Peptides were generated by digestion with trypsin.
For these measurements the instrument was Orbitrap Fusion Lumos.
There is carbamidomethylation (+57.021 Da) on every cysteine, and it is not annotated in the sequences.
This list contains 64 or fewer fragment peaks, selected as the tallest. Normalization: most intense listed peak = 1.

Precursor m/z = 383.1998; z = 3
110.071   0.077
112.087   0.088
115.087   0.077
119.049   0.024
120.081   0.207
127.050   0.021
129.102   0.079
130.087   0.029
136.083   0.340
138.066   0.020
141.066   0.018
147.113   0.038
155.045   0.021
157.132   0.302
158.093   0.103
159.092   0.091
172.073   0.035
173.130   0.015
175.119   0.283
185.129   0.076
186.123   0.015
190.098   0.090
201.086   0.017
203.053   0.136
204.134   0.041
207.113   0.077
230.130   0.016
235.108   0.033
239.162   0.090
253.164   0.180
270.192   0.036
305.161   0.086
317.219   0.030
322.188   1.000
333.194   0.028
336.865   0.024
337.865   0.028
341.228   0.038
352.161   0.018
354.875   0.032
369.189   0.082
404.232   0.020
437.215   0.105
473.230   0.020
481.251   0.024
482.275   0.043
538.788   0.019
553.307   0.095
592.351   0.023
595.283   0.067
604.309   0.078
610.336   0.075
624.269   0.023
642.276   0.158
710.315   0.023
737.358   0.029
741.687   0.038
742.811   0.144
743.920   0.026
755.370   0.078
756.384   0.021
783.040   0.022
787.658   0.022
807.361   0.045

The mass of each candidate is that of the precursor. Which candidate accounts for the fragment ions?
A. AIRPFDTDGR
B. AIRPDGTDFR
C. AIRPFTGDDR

Option B.

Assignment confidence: 99%
Interpreted peaks:
175.119 y1 +R
322.188 y2 +F
437.215 y3 +D
595.283 y5 +GT
710.315 y6 +D
807.361 y7 +P
538.788 y9(2+) +IR
185.129 b2 +AI
341.228 b3 +R
553.307 b5 +PD
610.336 b6 +G
158.093 y1-NH3
305.161 y2-NH3
473.230 y8-H2O(2+)
157.132 a2
270.192 internal IR
369.189 internal RPD
482.275 internal IRPD
112.087 immonium R-NH3
120.081 immonium F